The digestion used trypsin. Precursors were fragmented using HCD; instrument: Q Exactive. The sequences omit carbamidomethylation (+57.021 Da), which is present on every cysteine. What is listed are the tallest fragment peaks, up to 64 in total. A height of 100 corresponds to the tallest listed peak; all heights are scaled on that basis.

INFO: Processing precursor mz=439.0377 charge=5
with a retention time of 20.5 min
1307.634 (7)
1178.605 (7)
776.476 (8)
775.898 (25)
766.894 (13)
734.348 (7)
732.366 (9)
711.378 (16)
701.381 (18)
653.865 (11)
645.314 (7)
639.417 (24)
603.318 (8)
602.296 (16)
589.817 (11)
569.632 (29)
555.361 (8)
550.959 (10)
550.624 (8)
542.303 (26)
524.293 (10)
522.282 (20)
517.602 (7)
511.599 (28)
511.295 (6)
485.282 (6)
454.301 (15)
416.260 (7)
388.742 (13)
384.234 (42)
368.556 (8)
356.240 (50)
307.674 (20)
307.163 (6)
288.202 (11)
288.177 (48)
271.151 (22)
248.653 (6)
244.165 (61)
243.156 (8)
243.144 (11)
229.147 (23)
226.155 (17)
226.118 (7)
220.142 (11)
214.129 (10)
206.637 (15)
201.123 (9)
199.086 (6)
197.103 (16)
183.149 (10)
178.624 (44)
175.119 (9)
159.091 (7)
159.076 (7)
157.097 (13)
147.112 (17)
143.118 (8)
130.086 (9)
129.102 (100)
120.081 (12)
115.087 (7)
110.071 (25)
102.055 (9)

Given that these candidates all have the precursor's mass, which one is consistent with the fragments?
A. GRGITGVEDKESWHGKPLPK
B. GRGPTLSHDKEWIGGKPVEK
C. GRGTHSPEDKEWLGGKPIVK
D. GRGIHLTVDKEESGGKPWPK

Option A: GRGITGVEDKESWHGKPLPK.

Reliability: 0.99
Ion assignments:
102.055 → immonium E
110.071 → immonium H
129.102 → y1-H2O
130.086 → y1-NH3
147.112 → y1
157.097 → int GV
159.076 → int TG
159.091 → immonium W
197.103 → b2-NH3
214.129 → b2
226.155 → y2-H2O
243.144 → b5^2+
243.156 → a3
244.165 → y2
271.151 → b3
356.240 → a4
384.234 → b4
388.742 → y7^2+
454.301 → y4
485.282 → b5
517.602 → y13^3+
524.293 → b6-H2O
542.303 → b6
550.624 → y14^3+
550.959 → y14^3+ isotope
569.632 → y15^3+
589.817 → y10^2+
603.318 → y16^3+
639.417 → y6
653.865 → y11^2+
711.378 → y12^2+
766.894 → y13-H2O^2+
775.898 → y13^2+
776.476 → y7